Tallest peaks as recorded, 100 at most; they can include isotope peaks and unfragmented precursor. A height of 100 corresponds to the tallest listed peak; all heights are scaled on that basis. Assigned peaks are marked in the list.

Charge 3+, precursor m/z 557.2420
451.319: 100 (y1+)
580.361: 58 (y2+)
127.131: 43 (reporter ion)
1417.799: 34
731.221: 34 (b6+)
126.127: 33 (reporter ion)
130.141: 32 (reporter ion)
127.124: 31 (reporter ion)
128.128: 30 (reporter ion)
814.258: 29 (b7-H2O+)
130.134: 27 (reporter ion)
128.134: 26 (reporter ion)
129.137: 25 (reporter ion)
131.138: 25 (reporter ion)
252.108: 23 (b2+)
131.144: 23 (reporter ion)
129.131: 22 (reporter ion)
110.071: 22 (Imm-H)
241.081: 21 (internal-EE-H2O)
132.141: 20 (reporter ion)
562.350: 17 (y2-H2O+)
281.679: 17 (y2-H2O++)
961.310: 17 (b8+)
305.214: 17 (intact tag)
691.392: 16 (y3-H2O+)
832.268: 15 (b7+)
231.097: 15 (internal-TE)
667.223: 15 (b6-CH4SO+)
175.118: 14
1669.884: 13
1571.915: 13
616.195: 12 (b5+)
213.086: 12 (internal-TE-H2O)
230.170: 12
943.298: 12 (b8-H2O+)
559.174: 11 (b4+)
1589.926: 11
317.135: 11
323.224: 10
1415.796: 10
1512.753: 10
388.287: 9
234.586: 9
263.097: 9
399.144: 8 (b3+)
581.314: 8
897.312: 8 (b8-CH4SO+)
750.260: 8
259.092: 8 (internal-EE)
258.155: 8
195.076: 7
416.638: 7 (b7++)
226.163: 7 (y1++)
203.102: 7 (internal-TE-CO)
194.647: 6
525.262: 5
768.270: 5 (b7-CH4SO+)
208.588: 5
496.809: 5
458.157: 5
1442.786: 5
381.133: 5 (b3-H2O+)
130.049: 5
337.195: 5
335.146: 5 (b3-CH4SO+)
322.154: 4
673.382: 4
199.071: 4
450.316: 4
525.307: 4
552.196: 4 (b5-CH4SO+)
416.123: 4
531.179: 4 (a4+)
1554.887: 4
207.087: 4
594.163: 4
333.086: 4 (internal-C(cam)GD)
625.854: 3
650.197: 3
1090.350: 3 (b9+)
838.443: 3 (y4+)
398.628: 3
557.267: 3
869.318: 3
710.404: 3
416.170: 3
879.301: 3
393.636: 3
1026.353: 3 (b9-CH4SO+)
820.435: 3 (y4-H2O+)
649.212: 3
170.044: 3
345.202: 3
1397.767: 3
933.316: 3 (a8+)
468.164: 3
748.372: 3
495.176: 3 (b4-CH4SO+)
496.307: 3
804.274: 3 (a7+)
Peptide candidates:
1. HNM(ox)C(cam)GDTEEEK(tmtpro) | secure
Chemical formula: C59[13C]7H105N17[15N]2O27S2; Error: -0.2 ppm; Bonds covered: 9 of 10; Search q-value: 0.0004; Protein: Glutathione S-transferase Mu 5 (Gstm5, P48774); Precursor neutral mass: 1668.704 Da

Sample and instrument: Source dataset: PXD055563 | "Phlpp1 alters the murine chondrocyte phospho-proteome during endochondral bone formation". Source organism: Mus musculus. Recorded for this sample: material: chondrocytes; extract: total protein (unenriched); fraction: 10. Proteins were digested with trypsin. The measurements were made on Orbitrap Fusion Lumos.